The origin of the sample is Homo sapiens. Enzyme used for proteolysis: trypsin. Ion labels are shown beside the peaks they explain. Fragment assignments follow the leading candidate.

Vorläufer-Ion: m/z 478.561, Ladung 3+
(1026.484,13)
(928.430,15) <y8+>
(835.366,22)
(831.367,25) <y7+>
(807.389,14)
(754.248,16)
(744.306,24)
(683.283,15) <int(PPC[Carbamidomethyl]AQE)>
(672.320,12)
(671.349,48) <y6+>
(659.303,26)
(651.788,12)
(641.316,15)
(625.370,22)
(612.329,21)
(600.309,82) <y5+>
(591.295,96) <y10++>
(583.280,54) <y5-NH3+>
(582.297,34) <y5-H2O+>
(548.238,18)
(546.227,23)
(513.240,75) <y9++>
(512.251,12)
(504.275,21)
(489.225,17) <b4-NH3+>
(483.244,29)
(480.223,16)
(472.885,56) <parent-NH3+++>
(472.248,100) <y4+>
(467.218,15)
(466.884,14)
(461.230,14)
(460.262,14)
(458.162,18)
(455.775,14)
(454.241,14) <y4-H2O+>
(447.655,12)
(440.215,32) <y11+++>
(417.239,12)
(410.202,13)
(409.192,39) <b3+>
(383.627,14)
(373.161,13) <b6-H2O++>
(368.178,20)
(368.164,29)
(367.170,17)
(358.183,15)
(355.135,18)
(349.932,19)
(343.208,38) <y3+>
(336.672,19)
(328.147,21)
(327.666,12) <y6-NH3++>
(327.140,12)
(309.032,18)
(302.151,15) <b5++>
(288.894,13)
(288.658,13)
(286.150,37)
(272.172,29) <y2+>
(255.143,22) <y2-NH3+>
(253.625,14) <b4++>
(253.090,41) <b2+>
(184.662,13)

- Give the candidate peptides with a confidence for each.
  DHRPPC[Carbamidomethyl]AQEAPR
Assignment confidence: 99%